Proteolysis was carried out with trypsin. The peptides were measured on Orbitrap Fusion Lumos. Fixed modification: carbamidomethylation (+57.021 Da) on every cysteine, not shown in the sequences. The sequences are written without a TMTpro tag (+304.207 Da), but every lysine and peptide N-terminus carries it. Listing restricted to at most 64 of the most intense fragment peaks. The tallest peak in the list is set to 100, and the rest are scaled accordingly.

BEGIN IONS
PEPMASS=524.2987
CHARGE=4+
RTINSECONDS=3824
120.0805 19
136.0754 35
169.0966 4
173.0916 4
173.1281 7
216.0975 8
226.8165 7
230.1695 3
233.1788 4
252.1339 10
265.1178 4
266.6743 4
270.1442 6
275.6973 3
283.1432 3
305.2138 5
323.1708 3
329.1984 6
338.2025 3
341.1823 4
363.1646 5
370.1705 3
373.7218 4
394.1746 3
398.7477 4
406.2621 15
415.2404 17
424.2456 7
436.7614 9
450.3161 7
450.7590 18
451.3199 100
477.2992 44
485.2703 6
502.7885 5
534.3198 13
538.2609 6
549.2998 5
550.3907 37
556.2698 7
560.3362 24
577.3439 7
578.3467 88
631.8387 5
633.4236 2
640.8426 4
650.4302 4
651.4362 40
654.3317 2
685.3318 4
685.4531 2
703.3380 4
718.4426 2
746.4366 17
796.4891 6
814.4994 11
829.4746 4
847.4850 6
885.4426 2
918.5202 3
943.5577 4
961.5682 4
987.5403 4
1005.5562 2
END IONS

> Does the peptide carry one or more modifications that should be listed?
No modification to report.

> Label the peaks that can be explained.
y1 +K at 451.3199, y2 +V at 550.3907, y2 2+ at 275.6973, y3 +T at 651.4362, y4 +Y at 814.4994, y5 +F at 961.5682, b1 +T at 406.2621, b2 +A at 477.2992, b3 +T at 578.3467, b5 +PA at 746.4366, b6 +T at 847.4850, b7 +A at 918.5202, b8 +S at 1005.5562, y3-H2O at 633.4236, y4-H2O at 796.4891, y4-H2O 2+ at 398.7477, y5-H2O at 943.5577, b3-H2O at 560.3362, b6-H2O at 829.4746, b8-H2O at 987.5403, a5 at 718.4426, int PA at 169.0966, int AT at 173.0916, int SQ at 216.0975, int ATP-H2O at 252.1339, int YT at 265.1178, int ATP at 270.1442, int ATPA at 341.1823, int SQF at 363.1646, int PATASQ at 556.2698, imm. F at 120.0805, imm. Y at 136.0754, whole tag at 305.2138

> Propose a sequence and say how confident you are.
TATPATASQFYTVK
Conf.: near certain